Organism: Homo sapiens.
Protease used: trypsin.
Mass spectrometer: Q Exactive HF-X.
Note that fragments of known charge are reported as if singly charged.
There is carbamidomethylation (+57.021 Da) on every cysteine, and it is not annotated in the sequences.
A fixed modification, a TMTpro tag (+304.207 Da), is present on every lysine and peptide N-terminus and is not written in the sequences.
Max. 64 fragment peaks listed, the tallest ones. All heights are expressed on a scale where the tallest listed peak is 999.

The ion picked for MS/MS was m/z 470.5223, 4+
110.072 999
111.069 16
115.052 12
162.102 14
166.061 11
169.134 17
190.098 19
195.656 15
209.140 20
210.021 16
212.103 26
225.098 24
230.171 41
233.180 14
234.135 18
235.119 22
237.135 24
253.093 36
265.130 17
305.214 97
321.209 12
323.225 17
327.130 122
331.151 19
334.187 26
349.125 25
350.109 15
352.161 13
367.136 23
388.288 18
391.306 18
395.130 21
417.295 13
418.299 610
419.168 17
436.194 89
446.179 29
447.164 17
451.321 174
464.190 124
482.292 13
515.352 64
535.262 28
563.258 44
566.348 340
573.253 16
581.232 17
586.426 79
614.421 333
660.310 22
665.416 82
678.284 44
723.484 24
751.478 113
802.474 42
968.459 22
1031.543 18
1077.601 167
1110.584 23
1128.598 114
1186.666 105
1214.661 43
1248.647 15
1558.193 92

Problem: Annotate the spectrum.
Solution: 110.072 -> imm H | 418.299 -> b1 | 566.348 -> y2 | 614.421 -> b3 | 451.321 -> y1 | 1077.601 -> b7 | 464.190 -> int HPND | 327.130 -> int PND | 1128.598 -> y7 | 751.478 -> b4 | 1186.666 -> a8 | 305.214 -> cleaved tag | 665.416 -> y3 | 586.426 -> a3 | 515.352 -> b2 | 563.258 -> int PNDHV | 678.284 -> int PNDHVN[Deamidated] | 1214.661 -> b8 | 802.474 -> y4 | 253.093 -> int DH | 334.187 -> int PVH | 212.103 -> int PN | 237.135 -> int VH | 723.484 -> a4 | 225.098 -> int DH-CO | 367.136 -> int NDH | 1110.584 -> y7-H2O | 235.119 -> int HP | 660.310 -> int PVHPND | 209.140 -> int VH-CO | 1031.543 -> y6 | 352.161 -> int DHV

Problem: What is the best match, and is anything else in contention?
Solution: IPVHPNDHVN[Deamidated]K (very high)

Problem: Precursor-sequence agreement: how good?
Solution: Calculated m/z: 470.5225; error: -0.4 ppm.

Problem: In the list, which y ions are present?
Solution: y1, y2, y3, y4, y6 and y7.

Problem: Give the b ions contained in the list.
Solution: b1, b2, b3, b4, b7 and b8.

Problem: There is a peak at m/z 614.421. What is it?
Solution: Peak m/z 614.421 -> b3: the first 3 residues (IPV), charge 1+.